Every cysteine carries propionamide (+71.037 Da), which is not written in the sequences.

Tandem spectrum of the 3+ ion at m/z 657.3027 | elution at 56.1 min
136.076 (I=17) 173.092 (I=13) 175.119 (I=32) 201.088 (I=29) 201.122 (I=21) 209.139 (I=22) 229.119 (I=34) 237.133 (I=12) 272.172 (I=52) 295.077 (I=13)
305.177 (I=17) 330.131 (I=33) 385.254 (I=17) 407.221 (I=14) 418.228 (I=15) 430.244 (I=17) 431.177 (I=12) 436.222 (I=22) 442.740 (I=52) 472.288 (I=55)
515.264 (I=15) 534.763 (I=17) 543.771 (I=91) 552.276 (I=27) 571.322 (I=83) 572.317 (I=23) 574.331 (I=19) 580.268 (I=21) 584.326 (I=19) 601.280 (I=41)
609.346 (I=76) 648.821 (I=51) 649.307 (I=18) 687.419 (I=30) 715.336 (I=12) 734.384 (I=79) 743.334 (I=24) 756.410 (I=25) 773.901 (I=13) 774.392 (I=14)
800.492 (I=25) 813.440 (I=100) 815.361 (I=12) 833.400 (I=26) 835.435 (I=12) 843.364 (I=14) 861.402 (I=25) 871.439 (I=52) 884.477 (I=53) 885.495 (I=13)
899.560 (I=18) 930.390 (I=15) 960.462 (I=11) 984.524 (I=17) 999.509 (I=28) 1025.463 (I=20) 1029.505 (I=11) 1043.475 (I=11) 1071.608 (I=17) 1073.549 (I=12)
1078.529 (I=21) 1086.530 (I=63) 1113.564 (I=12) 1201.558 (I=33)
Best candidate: M(ox)M(ox)ETMDQGDVIIRPSSK
Posterior probability: 90%
Modified residues: oxidation on M1 and oxidation on M2
Theoretical neutral mass: 1968.8955 Da
Backbone bonds with an ion: 8 of 16
Protein match: Transcription elongation factor SPT6 (SUPT6H, Q7KZ85)
Position in protein: 1346-1362
Neutral mass: 1968.886 Da
Residues whose order the peaks leave open: T4-Q7, G8-D9, P14-K17
Peaks accounted for:
| m/z | ion |
|---|---|
| 295.077 | b2 |
| 418.228 | y4 |
| 574.331 | y5 |
| 687.419 | y6 |
| 773.901 | y14^2 |
| 800.492 | y7 |
| 899.560 | y8 |
| 1071.608 | y10 |

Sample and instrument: The sample was sourced from Homo sapiens. Cleaved with trypsin. Peptides were fragmented with HCD and the spectra were recorded on Q Exactive HF.